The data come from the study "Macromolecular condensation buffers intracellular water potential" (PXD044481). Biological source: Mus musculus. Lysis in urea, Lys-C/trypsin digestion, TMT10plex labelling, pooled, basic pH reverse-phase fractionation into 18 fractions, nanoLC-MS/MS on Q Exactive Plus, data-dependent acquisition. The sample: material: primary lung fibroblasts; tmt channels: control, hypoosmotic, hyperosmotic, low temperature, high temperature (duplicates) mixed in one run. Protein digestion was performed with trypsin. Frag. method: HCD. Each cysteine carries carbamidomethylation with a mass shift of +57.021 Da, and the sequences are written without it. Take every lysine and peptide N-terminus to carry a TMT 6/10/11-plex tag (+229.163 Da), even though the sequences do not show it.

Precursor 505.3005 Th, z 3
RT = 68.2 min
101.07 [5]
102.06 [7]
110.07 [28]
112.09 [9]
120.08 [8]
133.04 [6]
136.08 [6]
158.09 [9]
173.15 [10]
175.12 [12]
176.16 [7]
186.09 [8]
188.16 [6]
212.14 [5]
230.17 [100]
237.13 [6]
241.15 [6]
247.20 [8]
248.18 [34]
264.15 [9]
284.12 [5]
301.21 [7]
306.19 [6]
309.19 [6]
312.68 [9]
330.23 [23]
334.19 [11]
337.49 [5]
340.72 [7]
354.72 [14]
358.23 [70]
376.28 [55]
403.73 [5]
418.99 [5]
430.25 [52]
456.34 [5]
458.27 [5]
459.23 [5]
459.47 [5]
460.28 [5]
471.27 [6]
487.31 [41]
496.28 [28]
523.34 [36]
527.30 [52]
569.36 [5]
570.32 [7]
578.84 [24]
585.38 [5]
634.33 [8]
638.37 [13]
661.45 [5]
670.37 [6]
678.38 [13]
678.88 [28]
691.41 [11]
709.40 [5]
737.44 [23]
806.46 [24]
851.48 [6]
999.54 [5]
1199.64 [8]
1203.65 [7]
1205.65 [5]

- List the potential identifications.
  1) QPPRPADFK	99%

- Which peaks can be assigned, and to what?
  376.28 (y1 +K), 523.34 (y2 +F), 638.37 (y3 +D), 709.40 (y4 +A), 806.46 (y5 +P), 403.73 (y5^2), 578.84 (y8^2 +PPR), 358.23 (b1 +Q), 354.72 (b4^2 +PPR), 496.28 (b7^2 +PAD), 570.32 (y8-17^2), 691.41 (b4-17), 430.25 (b6-17^2), 330.23 (a1), 284.12 (int PAD), 634.33 (int PPRPAD), 101.07 (imm. Q), 112.09 (imm. R-17), 120.08 (imm. F), 230.17 (tag ion)